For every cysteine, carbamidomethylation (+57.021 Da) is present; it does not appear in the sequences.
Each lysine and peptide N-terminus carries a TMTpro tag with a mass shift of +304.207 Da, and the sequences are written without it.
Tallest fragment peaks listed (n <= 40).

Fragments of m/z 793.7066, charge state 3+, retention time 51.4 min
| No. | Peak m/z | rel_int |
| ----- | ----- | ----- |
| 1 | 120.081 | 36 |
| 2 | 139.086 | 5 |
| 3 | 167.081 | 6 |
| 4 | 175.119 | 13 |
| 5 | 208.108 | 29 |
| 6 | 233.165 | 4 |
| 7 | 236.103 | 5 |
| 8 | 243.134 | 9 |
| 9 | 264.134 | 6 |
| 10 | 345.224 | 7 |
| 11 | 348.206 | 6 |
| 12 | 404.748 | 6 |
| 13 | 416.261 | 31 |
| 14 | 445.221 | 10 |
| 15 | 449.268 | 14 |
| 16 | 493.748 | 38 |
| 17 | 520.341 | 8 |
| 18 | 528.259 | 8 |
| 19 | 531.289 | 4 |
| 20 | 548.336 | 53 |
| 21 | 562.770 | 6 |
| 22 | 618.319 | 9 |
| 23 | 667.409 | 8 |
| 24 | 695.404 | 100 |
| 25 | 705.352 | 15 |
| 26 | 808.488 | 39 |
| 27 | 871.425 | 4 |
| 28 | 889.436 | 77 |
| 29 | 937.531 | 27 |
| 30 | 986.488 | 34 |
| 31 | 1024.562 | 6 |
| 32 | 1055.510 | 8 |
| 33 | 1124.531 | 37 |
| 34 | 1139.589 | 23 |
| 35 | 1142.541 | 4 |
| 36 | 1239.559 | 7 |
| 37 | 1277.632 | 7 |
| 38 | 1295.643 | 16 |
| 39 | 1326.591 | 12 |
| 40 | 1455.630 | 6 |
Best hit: GSVFLESDSS(ph)PPSSSDAGLR [very likely, 95%]
Modified residues: phosphorylation on S10
Chemical formula: C91[13C]7H157N24[15N]2O40P
Calculated mass: 2378.0964 Da
Precursor mass error: +0.7 ppm
Share of listed intensity explained: 81%
Bonds covered: 15 of 19
Taxon: Homo sapiens
Measured neutral mass: 2378.098 Da
Fragment matches: Imm-F = 120.081, y1 = 175.119, int LE = 243.134, y3 = 345.224, y4 = 416.261, y9++ = 445.221, b2 = 449.268, y10++ = 493.748, a3 = 520.341, y11-H3PO4++ = 528.259, y5 = 531.289, b3 = 548.336, y6 = 618.319, a4 = 667.409, b4 = 695.404, y7 = 705.352, b5 = 808.488, y9-H2O = 871.425, y9 = 889.436, b6 = 937.531, y10 = 986.488, b7 = 1024.562, y11-H3PO4 = 1055.510, b8 = 1139.589, y12-H3PO4 = 1142.541, b10-H3PO4 = 1295.643

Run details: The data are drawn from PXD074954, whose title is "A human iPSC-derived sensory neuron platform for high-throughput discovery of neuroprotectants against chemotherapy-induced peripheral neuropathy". The sample originates from Homo sapiens. SDS lysis, reduction/alkylation, methanol/chloroform precipitation, Lys-C/trypsin digestion, Fe-NTA phosphopeptide enrichment, TMTpro 18plex labelling, high-pH reversed-phase fractionation into 24 fractions, LC-MS/MS on Orbitrap Ascend. Sample details: run type: fraction series; extract: Fe-NTA phosphopeptide enrichment; fraction: 4. The proteins were cleaved with trypsin. MS2 spectra: HCD, acquired on Orbitrap Ascend.